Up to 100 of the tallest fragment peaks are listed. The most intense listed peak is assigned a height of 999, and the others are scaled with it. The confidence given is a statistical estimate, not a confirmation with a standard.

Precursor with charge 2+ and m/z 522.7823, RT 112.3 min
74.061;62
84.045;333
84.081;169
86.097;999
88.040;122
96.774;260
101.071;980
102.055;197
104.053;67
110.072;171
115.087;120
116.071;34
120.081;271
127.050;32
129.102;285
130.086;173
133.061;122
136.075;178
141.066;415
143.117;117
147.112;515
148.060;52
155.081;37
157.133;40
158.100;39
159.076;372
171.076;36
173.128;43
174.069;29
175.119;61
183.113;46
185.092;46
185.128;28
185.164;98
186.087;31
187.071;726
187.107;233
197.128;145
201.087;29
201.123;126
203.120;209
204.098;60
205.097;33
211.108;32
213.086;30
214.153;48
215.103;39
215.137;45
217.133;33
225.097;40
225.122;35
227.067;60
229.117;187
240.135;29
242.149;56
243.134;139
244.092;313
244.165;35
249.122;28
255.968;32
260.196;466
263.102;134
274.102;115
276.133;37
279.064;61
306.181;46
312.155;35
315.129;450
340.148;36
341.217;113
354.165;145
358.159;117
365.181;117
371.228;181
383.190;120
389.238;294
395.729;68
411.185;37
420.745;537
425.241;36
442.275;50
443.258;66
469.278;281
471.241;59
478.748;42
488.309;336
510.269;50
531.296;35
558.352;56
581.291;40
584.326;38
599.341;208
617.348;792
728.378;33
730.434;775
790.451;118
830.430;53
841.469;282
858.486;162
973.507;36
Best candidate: ADQLEVELK
Match probability: 0.99
Alternative assignments: none
Chemical formula: C45H77N11O17 | Theoretical neutral mass: 1043.5499 Da | Mass error: +0.2 ppm | Matched intensity: 67% | Precursor neutral mass: 1043.550 Da
Annotated peaks:
mz,ion
86.097,imm. L/I
101.071,imm. Q
617.348,y5
730.434,y6
187.071,b2
420.745,y7-H2O++
147.112,y1
260.196,y2
315.129,b3
159.076,a2
488.309,y4
84.045,imm. E-H2O
244.092,internal DQ
389.238,y3
129.102,y1-H2O
841.469,y7-NH3
599.341,y5-H2O
102.055,imm. E
229.117,internal EV
371.228,y3-H2O
130.086,y1-NH3
84.081,imm. K-NH3
858.486,y7
243.134,internal LE
201.123,internal EV-CO
88.040,imm. D
358.159,internal EVE
471.241,internal LEVE
242.149,internal QL
214.153,internal QL-CO
215.137,internal LE-CO
478.748,y8-NH3++
411.185,b4-NH3
973.507,y8
340.148,internal EVE-H2O
225.122,internal LE-H2O
211.108,internal EV-H2O

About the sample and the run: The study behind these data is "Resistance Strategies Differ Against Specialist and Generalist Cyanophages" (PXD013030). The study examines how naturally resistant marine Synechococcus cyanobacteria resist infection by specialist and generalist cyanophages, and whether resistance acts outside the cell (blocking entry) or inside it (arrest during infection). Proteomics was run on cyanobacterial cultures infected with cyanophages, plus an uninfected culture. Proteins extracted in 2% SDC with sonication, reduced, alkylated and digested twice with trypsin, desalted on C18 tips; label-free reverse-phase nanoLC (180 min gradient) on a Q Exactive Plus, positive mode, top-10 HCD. Sample conditions: organism: Synechococcus; treatment: cyanophage infection. The peptides come from proteins digested with trypsin. Fragmentation method: HCD.